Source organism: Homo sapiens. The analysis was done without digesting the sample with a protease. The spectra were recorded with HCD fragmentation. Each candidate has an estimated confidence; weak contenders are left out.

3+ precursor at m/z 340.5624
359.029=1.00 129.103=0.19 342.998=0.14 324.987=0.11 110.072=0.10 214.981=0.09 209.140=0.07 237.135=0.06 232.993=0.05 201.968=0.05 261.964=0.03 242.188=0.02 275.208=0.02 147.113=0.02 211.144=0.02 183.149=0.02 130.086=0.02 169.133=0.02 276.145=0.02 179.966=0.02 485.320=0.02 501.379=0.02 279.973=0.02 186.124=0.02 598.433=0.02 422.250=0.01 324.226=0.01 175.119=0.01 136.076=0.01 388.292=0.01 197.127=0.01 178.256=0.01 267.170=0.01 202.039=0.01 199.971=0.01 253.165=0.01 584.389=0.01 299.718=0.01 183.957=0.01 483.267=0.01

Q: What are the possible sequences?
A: HVGKPLLKK 99%

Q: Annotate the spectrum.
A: y1 = 147.11; y2 = 275.21; y3 = 388.29; y4 = 501.38; y5 = 598.43; y5(2+) = 299.72; b2 = 237.14; b4 = 422.25; y1-18 = 129.10; y1-17 = 130.09; b3-18 = 276.15; a2 = 209.14; immonium H = 110.07